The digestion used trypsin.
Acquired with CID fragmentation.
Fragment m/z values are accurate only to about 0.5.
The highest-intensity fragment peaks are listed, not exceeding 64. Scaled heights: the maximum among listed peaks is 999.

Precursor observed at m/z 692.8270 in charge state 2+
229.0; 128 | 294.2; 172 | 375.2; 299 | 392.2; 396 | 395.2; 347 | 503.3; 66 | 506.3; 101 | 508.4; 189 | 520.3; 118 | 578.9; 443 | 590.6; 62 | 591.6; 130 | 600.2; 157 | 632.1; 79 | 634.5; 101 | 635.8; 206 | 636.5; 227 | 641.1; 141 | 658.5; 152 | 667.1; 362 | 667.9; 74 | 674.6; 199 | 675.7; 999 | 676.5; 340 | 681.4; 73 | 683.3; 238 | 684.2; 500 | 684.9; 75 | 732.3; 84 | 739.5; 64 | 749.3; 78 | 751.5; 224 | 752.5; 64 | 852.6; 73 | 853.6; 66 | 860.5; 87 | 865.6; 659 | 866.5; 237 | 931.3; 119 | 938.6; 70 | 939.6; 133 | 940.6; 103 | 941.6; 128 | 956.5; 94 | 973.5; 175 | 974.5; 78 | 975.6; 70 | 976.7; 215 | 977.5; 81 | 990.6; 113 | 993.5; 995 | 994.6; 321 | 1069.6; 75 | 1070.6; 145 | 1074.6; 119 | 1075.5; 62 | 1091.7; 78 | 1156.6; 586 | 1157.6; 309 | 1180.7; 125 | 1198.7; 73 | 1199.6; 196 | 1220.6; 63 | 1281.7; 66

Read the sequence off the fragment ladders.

The precursor has m/z 692.8270 and charge 2+, which gives a neutral mass of 1383.639 Da.

y series, read from the C-terminus, starting from water plus a proton (19.018):
y2 294.2: +275.2 = possibly F + K/Q, or K/Q + M(+15.99) (order not shown)
y3 395.2: +101.0 = T
y4 508.4: +113.2 = L/I
y5 636.5: +128.1 = K/Q
y6 751.5: +115.0 = D
y7 865.6: +114.1 = N
y8 993.5: +127.9 = K/Q
y9 1156.6: +163.1 = Y
MH+ minus the last y ion: 228.0 = possibly D + L/I, or E + V, or M + P, or N + N (order not shown)

b ions, from the N-terminus, starting at a proton (1.007):
b2 229.0: +228.0 = possibly D + L/I, or E + V, or M + P, or N + N (order not shown)
b3 392.2: +163.2 = Y
b4 520.3: +128.1 = K/Q
b6 749.3: +229.0 = possibly D + N, or K/Q + T (order not shown)
b8 990.6: +241.3 = possibly K/Q + L/I (order not shown)
End of the b ladder to MH+ - H2O: 376.0 = a gap that this step does not resolve

So far the sequence reads {228.0}Y(K/Q)ND(K/Q)LT{275.2}, with masses in place of the unread parts. Leu and Ile weigh the same, so both are written L.

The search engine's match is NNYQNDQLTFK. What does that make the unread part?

228.0 Da is NN, whose residues add up to 228.086.
275.2 Da is FK, whose residues add up to 275.163.
Whole peptide: calculated 1383.642 Da, measured 1383.639.

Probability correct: 99%
Identified fragments:
993.5 y8
865.6 y7
1156.6 y9
684.2 precursor-H2O++
578.9 y9++
392.2 b3
395.2 y3
994.6 y8 iso1
1157.6 y9 iso1
375.2 b3-NH3
866.5 y7 iso1
636.5 y5
751.5 y6
635.8 y10++
508.4 y4
973.5 b8-NH3
294.2 y2
229.0 b2
1074.6 b9-NH3
520.3 b4
990.6 b8
732.3 b6-NH3
974.5 b8-NH3 iso1
749.3 b6
503.3 b4-NH3
752.5 y6 iso1
1220.6 b10-H2O
1075.5 b9-NH3 iso1